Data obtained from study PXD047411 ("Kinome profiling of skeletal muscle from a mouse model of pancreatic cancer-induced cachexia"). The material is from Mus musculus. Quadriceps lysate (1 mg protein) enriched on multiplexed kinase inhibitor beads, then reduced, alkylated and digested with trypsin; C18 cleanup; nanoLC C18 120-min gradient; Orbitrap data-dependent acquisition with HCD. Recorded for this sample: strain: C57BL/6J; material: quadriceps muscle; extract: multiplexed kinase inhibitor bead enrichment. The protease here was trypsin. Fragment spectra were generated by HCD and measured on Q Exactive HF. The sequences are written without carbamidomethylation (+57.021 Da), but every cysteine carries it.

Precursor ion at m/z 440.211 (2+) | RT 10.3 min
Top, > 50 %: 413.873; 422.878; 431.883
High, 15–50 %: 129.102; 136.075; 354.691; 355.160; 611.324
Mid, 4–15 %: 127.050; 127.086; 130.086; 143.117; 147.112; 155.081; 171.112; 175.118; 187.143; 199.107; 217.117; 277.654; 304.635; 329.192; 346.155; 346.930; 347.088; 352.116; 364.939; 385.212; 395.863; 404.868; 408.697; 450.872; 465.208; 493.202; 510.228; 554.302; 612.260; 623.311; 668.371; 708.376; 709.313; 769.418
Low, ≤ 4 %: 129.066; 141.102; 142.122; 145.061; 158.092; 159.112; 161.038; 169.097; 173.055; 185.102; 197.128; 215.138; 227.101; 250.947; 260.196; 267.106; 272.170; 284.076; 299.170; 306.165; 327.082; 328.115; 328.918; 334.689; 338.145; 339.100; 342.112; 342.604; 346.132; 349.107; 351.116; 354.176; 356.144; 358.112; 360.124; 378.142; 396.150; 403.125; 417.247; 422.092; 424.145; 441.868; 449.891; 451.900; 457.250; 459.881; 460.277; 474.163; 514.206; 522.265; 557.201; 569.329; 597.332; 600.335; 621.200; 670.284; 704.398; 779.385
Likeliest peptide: VAPEEHPT
Conf.: 35%
Alternatives: something unlisted (confidence 65%)
Peak assignments:
143.117,a2
171.112,b2
199.107,y2-18
217.117,y2
346.155,y6-18^2
354.176,y3
355.160,y6^2
465.208,y4-18
612.260,y5
709.313,y6